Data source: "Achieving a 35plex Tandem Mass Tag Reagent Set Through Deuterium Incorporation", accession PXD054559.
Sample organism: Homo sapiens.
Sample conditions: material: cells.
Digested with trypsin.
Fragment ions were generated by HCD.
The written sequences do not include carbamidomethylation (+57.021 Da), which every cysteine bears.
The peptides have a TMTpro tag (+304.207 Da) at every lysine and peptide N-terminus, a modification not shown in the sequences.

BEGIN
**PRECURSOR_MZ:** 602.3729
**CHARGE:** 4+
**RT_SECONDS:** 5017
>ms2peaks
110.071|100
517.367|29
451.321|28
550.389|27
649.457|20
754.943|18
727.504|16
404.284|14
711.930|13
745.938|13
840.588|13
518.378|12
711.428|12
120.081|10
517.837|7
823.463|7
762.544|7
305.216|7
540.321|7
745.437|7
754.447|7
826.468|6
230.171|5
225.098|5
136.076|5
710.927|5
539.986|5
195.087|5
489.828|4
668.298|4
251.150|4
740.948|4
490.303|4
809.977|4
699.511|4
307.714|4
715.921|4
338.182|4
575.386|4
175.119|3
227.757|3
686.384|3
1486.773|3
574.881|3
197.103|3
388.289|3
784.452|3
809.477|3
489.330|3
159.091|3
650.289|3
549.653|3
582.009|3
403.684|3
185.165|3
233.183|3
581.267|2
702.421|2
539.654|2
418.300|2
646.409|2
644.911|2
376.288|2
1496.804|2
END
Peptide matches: {"VLPILHGLGTDSHLVVK": "almost certain"}
Mods: only the fixed ones | Calculated monoisotopic mass: 2405.4655 Da | Mass error: -1.3 ppm | Share of listed intensity explained: 61% | Cleavages seen: 12 of 16 | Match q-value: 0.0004 | Source protein: Arf-GAP with Rho-GAP domain, ANK repeat and PH domain-containing protein 1 (ARAP1, Q96P48) | Position in protein: 1241-1257 | Species: Homo sapiens | Neutral mass: 2405.462 Da
Identified fragments:
451.32 → y1
550.39 → y2
649.46 → y3
762.54 → y4
404.28 → b1
517.37 → b2
727.50 → b4
840.59 → b5
489.33 → b6^2
517.84 → b7^2
710.93 → b11^2
754.45 → b12^2
745.44 → b12-18^2
376.29 → a1
699.51 → a4
195.09 → int HG
197.10 → int SH-28
225.10 → int SH
251.15 → int LH
338.18 → int SHL
110.07 → H immonium
305.22 → whole tag